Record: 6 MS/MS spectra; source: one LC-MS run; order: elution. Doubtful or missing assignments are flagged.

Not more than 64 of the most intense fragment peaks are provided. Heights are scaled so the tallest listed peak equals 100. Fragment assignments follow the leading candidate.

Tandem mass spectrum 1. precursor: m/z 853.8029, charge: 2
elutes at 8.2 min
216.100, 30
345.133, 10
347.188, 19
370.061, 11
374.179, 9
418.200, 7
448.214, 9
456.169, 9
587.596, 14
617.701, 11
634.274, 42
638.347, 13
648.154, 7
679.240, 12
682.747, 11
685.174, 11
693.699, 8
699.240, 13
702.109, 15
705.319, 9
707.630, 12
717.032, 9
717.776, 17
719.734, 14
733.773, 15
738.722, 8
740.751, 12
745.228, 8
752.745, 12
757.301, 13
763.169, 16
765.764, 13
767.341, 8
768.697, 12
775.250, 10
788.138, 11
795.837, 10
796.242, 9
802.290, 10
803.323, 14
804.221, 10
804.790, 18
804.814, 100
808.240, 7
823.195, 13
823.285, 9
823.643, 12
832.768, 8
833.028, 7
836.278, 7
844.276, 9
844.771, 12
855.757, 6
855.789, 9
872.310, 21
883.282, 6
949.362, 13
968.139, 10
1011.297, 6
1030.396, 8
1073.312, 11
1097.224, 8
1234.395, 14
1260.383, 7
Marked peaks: y(4) = 448.214 | y(6) = 634.274 | y(7) = 705.319 | y(8) = 872.310 | y(11) = 1234.395 | y(11)^2 = 617.701 | b(2) = 216.100 | b(3) = 345.133 | b(9) = 1073.312 | b(4)-NH3 = 456.169 | prec-H3PO4^2 = 804.814
Rank 1: SQEQSC(cam)DS(ph)AGEGSER
Match confidence: 0.60
Competing matches: nothing close

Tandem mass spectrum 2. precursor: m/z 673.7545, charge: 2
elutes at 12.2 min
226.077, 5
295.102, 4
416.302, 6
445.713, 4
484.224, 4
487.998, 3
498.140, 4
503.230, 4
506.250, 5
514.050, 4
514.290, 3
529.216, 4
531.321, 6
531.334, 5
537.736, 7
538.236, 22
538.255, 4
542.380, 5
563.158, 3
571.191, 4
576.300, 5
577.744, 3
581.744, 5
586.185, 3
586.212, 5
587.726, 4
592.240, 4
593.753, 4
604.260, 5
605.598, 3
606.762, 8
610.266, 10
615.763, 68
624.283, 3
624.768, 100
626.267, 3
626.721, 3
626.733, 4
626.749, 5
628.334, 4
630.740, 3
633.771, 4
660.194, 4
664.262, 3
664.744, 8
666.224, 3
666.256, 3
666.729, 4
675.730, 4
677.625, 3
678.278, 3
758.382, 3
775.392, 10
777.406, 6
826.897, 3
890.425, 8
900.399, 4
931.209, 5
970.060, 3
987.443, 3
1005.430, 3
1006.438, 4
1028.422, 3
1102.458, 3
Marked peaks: y(3) = 416.302 | y(4) = 531.321 | y(6) = 775.392 | y(7) = 890.425 | y(7)^2 = 445.713 | y(8) = 1005.430 | y(8)^2 = 503.230 | b(8) = 931.209 | y(4)-NH3 = 514.290 | y(5)-H2O = 628.334 | y(6)-NH3 = 758.382 | y(8)-H2O = 987.443 | y(9)-H3PO4^2 = 537.736 | prec-H3PO4^2 = 624.768 | prec-H2O^2 = 664.744 | y(8) 13C = 1006.438
Rank 1: SSS(ph)DDEDDRLK
Match confidence: 0.85
Competing matches: S(ph)SSDDEDDRLK, probability 0.10
Theoretical neutral mass: 1345.5035 Da; Error: -6.7 ppm; Protein: Serine/threonine-protein phosphatase 6 regulatory subunit 1 (PPP6R1, Q9UPN7); Taxon: Homo sapiens; Residues the ladder does not order: S1-S3, E6-D7, R9-K11

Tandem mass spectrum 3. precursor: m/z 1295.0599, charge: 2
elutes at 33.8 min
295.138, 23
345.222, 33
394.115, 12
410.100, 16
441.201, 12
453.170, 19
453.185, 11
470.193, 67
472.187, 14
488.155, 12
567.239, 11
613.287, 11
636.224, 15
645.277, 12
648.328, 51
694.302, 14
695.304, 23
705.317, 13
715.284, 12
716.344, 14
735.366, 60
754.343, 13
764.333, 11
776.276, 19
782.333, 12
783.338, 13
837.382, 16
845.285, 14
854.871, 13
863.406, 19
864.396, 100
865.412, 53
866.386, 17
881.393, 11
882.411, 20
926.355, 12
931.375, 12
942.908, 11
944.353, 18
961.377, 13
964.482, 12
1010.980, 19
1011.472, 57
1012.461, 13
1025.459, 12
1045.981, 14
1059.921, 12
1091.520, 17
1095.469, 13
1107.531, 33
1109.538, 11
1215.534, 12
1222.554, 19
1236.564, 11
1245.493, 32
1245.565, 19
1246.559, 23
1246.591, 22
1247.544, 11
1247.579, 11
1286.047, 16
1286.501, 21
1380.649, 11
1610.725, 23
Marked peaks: y(3) = 345.222 | y(6) = 648.328 | y(7) = 735.366 | y(8) = 864.396 | y(11) = 1107.531 | y(12) = 1222.554 | y(21)^2 = 1010.980 | y(22)-NH3^2 = 1045.981 | b(5)-H3PO4 = 470.193 | b(7)-H3PO4 = 695.304 | b(7)-NH3 = 776.276 | b(8)-H3PO4 = 782.333 | b(9)-H2O = 961.377 | b(11)-H3PO4 = 1025.459 | prec-H3PO4^2 = 1245.565 | prec-NH3^2 = 1286.047 | b(8)-H3PO4 13C = 783.338
Rank 1: S(ph)ANQSPQSVGSSGVDSGVESTSDGLR at M+1
Match confidence: 0.45
Competing matches: SANQS(ph)PQSVGSSGVDSGVESTSDGLR at M+1, probability 0.40
Protein: Phosphatidate phosphatase LPIN1 (LPIN1, Q14693); Taxon: Homo sapiens

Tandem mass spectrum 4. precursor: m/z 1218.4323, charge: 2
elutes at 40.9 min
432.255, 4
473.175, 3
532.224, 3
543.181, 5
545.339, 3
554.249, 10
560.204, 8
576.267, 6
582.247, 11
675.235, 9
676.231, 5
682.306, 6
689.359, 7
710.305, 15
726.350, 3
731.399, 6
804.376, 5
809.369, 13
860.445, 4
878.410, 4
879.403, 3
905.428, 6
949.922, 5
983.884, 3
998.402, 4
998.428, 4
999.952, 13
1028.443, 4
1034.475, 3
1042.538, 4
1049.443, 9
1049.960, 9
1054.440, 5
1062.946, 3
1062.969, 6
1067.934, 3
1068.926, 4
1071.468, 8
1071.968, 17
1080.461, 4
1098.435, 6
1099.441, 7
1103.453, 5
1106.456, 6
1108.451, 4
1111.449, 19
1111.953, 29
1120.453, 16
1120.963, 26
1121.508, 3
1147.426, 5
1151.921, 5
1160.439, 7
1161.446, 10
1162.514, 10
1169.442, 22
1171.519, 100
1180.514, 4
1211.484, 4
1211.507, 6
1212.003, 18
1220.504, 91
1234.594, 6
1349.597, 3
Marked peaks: y(3) = 432.255 | y(4) = 545.339 | y(6) = 731.399 | y(7) = 860.445 | b(5) = 560.204 | b(6) = 675.235 | y(19)-H2O^2 = 1151.921 | b(5)-NH3 = 543.181 | prec-H3PO4^2 = 1169.442
Rank 1: DSGNWDTS(ph)GS(ph)ELS(ph)EGELEKR
Match confidence: 0.45
Competing matches: DSGNWDT(ph)SGS(ph)ELS(ph)EGELEKR, probability 0.30; DSGNWDT(ph)S(ph)GSELS(ph)EGELEKR, probability 0.15
Protein: Pre-mRNA-processing factor 40 homolog A (PRPF40A, O75400); Taxon: Homo sapiens

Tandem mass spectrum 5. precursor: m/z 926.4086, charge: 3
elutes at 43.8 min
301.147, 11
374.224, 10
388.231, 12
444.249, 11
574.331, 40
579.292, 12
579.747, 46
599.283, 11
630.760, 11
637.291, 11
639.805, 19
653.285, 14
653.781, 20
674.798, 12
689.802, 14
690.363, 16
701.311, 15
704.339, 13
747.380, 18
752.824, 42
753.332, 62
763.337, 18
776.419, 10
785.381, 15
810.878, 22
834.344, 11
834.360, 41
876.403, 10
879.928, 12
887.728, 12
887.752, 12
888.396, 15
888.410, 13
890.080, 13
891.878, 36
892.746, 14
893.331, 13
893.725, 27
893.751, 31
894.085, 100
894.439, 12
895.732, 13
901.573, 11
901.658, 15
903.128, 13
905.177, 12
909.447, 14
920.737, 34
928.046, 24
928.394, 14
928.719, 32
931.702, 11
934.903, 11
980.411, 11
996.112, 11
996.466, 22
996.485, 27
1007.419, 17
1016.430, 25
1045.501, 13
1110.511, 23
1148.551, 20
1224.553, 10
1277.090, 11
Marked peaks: y(4) = 388.231 | y(6) = 574.331 | y(9) = 909.447 | y(10) = 996.466 | y(11) = 1110.511 | y(12)^2 = 637.291 | y(13)^2 = 701.311 | b(5) = 579.292 | b(10)^2 = 579.747 | b(11)^2 = 653.285 | b(13)^2 = 752.824 | b(14)^2 = 834.360 | b(16)^2 = 934.903 | b(17)^2 = 1016.430 | b(12)-H3PO4^2 = 639.805 | b(14)-H3PO4^2 = 785.381 | b(17)-H2O^2 = 1007.419 | prec-H3PO4^3 = 893.751 | prec-NH3^3 = 920.737 | VSGG internal = 301.147 | b(11)^2 13C = 653.781 | b(13)^2 13C = 753.332
Rank 1: N(deam)GLHRPVS(ph)TDFAQYNSYGDVSGGVR
Match confidence: 0.80
Competing matches: nothing close

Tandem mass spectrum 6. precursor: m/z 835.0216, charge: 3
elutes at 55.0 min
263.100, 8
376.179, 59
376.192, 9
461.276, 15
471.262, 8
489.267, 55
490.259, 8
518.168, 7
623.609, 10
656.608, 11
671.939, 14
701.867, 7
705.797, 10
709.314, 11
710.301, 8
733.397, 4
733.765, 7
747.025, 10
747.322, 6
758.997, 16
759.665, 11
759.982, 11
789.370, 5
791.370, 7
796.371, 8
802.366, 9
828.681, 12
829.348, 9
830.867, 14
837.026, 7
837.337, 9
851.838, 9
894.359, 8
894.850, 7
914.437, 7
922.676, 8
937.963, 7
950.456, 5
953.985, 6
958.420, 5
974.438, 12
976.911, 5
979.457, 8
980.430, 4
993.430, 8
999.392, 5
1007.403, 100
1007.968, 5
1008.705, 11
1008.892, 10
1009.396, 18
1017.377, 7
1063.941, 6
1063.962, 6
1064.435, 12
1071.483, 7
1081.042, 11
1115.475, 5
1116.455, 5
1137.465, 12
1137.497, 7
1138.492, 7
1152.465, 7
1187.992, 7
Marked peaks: none made
Rank 1: unknown

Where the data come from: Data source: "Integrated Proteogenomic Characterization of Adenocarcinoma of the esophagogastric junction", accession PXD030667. This one is from Homo sapiens. Digestion of the proteins employed trypsin. MS/MS acquired on autoflex.